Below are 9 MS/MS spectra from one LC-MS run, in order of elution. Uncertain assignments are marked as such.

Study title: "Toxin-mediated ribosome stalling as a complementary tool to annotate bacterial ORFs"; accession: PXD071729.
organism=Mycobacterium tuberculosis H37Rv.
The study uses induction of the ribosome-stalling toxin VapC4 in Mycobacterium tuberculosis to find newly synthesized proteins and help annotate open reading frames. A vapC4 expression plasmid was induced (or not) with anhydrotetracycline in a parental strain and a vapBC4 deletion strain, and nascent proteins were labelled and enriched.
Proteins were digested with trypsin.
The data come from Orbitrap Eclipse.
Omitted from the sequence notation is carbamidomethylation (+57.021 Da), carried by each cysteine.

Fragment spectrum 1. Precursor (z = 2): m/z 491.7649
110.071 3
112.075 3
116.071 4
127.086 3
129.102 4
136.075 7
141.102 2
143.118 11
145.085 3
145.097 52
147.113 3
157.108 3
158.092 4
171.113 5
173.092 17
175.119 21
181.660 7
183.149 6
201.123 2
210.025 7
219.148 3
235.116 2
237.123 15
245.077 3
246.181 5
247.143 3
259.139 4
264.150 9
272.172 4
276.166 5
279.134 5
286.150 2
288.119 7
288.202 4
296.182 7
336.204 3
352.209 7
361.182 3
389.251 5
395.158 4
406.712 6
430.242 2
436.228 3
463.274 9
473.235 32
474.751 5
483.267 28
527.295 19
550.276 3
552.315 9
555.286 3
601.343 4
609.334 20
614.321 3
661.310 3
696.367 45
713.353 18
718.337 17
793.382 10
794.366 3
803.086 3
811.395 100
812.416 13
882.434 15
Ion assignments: Imm-H at 110.071, a2 at 143.118, y1-H2O at 157.108, y1-NH3 at 158.092, b2 at 171.113, y1 at 175.119, y7 2+ at 406.712, y4 at 555.286, b6 at 614.321, y6 at 713.353, y7 at 812.416
Plausible peptides:
1. AVVGTWHGR, 0.70
2. something else, 0.30
Another precursor seems to contribute: TADSGYLTR (2+), giving b2 at 173.092, y2 at 276.166, b3 at 288.119, y3 at 389.251, y4 at 552.315, y5 at 609.334, y6 at 696.367, y7 at 811.395, y8 at 882.434

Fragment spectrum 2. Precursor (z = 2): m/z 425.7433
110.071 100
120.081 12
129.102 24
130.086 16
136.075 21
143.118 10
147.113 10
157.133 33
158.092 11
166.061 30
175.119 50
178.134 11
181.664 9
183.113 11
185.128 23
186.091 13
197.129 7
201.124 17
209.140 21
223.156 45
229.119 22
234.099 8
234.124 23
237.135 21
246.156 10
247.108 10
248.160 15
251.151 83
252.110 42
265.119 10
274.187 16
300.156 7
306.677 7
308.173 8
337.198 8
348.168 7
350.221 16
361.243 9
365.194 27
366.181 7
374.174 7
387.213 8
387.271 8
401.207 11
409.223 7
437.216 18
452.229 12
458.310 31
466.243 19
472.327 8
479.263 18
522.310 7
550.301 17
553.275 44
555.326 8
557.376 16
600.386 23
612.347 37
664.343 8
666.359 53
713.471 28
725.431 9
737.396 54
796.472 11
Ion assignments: Imm-Y at 136.075, a2 at 157.133, y1-NH3 at 158.092, y1 at 175.119, b2 at 185.128, y3 at 452.229, y4 at 553.275, y5 at 666.359, y6 at 737.396
Plausible peptides:
1. LALTNYR, 0.90
Another precursor seems to contribute: IHVEALGGHLTK (3+), giving y1 at 147.113, y2 at 248.160, b2 at 251.151, b3 at 350.221, y3 at 361.243, b4 at 479.263, b5 at 550.301, y5 at 555.326, y6 at 612.347, y7 at 725.431, y8 at 796.472

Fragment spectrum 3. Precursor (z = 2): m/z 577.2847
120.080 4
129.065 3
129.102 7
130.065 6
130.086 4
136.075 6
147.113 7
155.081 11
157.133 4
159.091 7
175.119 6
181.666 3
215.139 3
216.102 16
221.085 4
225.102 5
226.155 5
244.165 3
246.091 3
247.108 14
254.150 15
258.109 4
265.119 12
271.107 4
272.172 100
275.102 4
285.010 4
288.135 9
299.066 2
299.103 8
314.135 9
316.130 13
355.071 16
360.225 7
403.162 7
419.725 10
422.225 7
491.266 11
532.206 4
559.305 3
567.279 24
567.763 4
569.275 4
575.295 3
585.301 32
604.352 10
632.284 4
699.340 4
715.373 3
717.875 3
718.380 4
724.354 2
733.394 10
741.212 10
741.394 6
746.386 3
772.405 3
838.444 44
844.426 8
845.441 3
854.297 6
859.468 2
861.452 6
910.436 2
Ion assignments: y1-H2O at 129.102, y1-NH3 at 130.086, Imm-Y at 136.075, y1 at 147.113, a2 at 265.119, b2-H2O at 275.102, y3 at 360.225, b3-H2O at 403.162, y7-H2O 2+ at 422.225, y4 at 491.266, b4-H2O at 532.206, y5 at 604.352, y6 at 733.394, y7-NH3 at 844.426, y7 at 861.452
Plausible peptides:
1. EYQELMNVK, 0.80
2. something else, 0.20

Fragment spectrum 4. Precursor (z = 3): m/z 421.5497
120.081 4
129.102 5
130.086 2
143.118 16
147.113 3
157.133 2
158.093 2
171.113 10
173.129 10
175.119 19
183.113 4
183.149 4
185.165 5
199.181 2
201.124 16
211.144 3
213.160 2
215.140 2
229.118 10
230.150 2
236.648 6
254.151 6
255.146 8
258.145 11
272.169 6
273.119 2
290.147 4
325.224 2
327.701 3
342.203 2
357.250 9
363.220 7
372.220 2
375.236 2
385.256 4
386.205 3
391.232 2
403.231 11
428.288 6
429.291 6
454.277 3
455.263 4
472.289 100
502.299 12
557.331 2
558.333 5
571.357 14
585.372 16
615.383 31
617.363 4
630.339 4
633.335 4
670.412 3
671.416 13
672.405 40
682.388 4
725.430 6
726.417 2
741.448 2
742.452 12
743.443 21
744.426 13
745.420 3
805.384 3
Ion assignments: -
Plausible peptides: unknown
Some peaks fit a peptide that may have been co-isolated: VELVLDR (2+), giving y1 at 175.119, b2 at 229.118, y2 at 290.147, b3 at 342.203, y3 at 403.231, y4 at 502.299, y5 at 615.383, y6 at 744.426

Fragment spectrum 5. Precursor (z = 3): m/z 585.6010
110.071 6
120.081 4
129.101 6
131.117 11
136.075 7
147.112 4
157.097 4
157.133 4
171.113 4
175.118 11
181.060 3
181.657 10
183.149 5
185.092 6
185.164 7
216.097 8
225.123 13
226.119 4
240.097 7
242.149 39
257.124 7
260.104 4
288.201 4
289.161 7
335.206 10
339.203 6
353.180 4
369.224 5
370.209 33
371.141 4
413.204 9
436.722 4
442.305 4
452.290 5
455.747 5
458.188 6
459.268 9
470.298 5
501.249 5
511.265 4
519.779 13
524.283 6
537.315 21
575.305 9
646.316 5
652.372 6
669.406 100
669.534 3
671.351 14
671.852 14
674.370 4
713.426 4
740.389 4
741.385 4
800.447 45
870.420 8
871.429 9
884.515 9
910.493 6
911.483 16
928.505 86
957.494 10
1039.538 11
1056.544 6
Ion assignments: -
Plausible peptides: unknown
Some peaks fit a peptide that may have been co-isolated: IQQMPLGINR (2+), giving y1 at 175.118, b2 at 242.149, y2 at 289.161, b3 at 370.209, y4 at 459.268, b4 at 501.249, y6 at 669.406, y7 at 800.447, y8 at 928.505

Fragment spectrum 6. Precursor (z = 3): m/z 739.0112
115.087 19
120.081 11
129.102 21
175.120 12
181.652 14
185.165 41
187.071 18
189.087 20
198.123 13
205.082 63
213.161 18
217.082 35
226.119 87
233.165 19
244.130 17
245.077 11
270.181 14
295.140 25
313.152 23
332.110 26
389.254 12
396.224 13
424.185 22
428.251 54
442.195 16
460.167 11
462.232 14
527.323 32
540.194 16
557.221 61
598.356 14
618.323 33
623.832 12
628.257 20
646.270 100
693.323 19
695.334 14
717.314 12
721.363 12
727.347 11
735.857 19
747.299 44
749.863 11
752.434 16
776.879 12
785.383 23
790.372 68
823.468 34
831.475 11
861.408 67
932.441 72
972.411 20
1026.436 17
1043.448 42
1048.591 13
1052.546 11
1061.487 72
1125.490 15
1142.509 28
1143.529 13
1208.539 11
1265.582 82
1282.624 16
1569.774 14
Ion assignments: a2 at 129.102, y2-H2O at 187.071, y2 at 205.082, internal PQS-H2O at 295.140, internal PQS at 313.152, internal SED at 332.110, internal PQAV at 396.224, internal KDLA at 428.251, internal PQSE at 442.195, internal TEND at 460.167, internal PQSED at 557.221, y6-H2O at 628.257, y6 at 646.270, b13 2+ at 693.323, b7 at 747.299, b14 2+ at 749.863, b15 2+ at 785.383, b9 at 972.411, b10 at 1043.448, b11-NH3 at 1125.490, b11 at 1142.509
Plausible peptides:
1. VGMTENDPQAVKDLAPQSEDA, 0.90

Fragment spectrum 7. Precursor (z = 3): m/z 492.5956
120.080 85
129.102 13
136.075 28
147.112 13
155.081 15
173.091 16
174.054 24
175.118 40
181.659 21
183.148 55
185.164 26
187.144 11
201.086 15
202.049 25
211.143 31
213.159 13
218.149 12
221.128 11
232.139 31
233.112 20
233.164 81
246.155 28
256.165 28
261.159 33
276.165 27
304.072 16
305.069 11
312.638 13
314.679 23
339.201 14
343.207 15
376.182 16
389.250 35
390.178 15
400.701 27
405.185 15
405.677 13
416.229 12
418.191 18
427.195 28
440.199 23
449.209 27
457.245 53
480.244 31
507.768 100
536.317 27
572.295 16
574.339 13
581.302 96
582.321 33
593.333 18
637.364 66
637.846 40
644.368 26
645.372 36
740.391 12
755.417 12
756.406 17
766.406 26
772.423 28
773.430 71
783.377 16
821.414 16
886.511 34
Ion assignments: -
Plausible peptides: no peptide assigned

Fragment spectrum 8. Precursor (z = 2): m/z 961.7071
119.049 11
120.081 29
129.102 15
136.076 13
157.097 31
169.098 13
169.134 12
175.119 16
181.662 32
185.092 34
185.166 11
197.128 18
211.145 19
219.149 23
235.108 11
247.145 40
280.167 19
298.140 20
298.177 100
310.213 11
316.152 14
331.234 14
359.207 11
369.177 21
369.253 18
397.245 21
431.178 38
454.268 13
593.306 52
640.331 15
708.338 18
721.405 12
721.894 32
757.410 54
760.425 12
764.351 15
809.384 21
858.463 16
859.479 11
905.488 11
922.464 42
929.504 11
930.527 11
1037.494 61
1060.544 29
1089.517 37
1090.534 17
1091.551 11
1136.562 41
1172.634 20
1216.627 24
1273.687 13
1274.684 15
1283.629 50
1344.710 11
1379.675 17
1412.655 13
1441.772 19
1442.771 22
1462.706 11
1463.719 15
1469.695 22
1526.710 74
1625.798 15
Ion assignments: -
Plausible peptides: unknown
Some peaks fit a peptide that may have been co-isolated: SPLVGGEFVDLTDAYSPR (2+), giving y1 at 175.119, b2 at 185.092, b3 at 298.177, b4 at 397.245, b5 at 454.268, y5 at 593.306, b7 at 640.331, y7 at 809.384, y8 at 922.464, y9 at 1037.494, y10 at 1136.562, y11 at 1283.629, y13 at 1469.695, y14 at 1526.710

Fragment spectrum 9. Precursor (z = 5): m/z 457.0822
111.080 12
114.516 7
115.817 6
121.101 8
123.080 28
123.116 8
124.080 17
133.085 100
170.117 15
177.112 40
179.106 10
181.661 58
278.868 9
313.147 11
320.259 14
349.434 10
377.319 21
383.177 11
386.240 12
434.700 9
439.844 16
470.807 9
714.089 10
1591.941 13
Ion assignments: -
Plausible peptides: not identified